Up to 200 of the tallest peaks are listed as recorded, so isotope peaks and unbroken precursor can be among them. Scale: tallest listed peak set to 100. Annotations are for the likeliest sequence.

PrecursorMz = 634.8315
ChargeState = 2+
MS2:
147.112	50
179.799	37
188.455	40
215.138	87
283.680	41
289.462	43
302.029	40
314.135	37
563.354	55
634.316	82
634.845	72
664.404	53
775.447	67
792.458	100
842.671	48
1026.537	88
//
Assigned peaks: 147.112 is y1 | 563.354 is y5 | 664.404 is y6 | 792.458 is y7 | 1026.537 is y9 | 775.447 is y7-NH3 | 215.138 is a2
Call: ELSM(+15.99)QTFGVLK
Confidence: firm, 99%
Alternative assignments: none in contention
Mods: oxidation on M4
Molecular formula: C56H93N13O18S
Precursor error: +0.2 ppm
Matched intensity: 53%
Backbone bonds with an ion: 5 of 10
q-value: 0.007
From protein: Probable ATP-dependent RNA helicase pitchoune (pit, Q9VD51)
Species: Drosophila melanogaster
Order taken from the database: E1-L2, S3-M4, F7-L10

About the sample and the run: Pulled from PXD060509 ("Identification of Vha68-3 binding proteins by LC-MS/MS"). Sampled organism(s): Drosophila melanogaster. Conditions of this sample: strain: S2 cell line; material: cells; extract: anti-HA immunoprecipitate, in-gel digest. Digestion of the proteins employed trypsin. Mass spectrometer: Orbitrap Fusion Lumos. Charge deconvolution was applied to those fragments whose charge was readable.